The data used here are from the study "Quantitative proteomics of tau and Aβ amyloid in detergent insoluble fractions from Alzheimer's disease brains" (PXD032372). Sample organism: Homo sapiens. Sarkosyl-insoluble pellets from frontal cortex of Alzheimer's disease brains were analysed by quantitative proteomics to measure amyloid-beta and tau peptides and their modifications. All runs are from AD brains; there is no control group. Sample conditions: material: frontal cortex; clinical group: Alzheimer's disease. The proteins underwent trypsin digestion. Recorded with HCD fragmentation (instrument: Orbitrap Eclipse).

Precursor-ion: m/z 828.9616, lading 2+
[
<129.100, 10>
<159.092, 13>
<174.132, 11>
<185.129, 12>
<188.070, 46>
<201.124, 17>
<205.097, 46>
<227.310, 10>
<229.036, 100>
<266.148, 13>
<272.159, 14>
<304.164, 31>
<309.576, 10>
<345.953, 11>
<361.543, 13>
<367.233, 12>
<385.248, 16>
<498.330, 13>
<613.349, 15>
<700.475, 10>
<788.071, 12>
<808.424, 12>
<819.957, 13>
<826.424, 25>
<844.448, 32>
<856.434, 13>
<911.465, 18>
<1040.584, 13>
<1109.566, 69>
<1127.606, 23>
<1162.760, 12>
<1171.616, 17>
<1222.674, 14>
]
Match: LASLIDGSSPVSILVW (confidence 99%)
Monoisotopic mass: 1655.9134 Da; Mass error: -2.9 ppm; Share of listed intensity explained: 52%; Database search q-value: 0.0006; Organism: Homo sapiens; Specificity: one end was not made by the enzyme; Order not fixed by the main ion series: L1-A2, G7-S9, P10-S12
Identified fragments: 205.10 = y1 | 304.16 = y2 | 185.13 = b2 | 272.16 = b3 | 385.25 = b4 | 498.33 = b5 | 613.35 = b6 | 844.45 = b9 | 1127.61 = b12 | 367.23 = b4-H2O | 826.42 = b9-H2O | 1109.57 = b12-H2O | 1222.67 = b13-H2O | 819.96 = parent-H2O++ | 201.12 = internal SL | 159.09 = imm W